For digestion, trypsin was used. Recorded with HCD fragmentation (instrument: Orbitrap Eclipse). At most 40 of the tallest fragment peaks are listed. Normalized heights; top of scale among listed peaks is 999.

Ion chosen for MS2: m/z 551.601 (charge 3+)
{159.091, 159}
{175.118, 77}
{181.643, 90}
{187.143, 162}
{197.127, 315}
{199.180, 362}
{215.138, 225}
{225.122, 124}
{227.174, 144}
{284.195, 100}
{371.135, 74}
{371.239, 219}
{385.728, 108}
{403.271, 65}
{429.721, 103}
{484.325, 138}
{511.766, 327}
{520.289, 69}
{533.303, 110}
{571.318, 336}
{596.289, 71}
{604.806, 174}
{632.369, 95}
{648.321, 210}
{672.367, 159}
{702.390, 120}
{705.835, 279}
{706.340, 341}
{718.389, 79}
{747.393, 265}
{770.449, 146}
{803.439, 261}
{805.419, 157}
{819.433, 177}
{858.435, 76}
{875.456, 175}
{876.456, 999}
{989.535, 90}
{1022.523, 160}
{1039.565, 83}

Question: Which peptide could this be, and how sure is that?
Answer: ELDSWFQDVTREK
Certainty: 99%

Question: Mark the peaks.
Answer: y4 = 533.303, y5 = 632.369, y6 = 747.393, y7 = 875.456, y8 = 1022.523, y8^2+ = 511.766, y9^2+ = 604.806, y10^2+ = 648.321, y11^2+ = 705.835, y7-NH3 = 858.435, y7-NH3^2+ = 429.721, y9-NH3^2+ = 596.289, b2-H2O = 225.122, a2 = 215.138, imm. W = 159.091, y11^2+ iso1 = 706.340